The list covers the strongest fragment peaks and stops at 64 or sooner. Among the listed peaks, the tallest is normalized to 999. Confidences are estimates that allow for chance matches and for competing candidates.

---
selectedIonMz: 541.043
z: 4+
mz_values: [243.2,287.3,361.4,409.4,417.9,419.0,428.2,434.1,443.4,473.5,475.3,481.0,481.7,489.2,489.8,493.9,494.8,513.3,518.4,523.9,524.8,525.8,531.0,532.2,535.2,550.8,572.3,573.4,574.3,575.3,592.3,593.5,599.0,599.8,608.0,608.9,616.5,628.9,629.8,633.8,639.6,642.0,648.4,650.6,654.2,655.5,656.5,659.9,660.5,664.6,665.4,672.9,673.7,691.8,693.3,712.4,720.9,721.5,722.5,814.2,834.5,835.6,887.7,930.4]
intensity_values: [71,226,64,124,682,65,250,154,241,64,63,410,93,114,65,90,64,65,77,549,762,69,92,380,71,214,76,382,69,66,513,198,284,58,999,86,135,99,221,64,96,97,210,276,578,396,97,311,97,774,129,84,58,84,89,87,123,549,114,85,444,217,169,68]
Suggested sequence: ALDANTSKELNGILEGFLQK
Estimated probability: 99%
Explained intensity: 43%
Cleavages seen: 8 of 19
Assignments:
b12++ 608.0
b13++ 664.6
y7++ 417.9
y6 721.5
y5 592.3
y7 834.5
y18+++ 659.9
b12-H2O++ 599.0
y7 isotope 835.6
y5 isotope 593.5
b17++ 887.7
y11++ 616.5
b14++ 720.9
y6 isotope 722.5
b16++ 814.2
y4 535.2
b9 930.4
b10-H2O++ 513.3
y6++ 361.4

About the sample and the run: Taxon: Magallana gigas. Sample details: material: gill mitochondria; extract: phosphoprotein-enriched mitochondrial proteins. Digestion: trypsin. Fragment masses are of low resolution, good to about 0.5 m/z.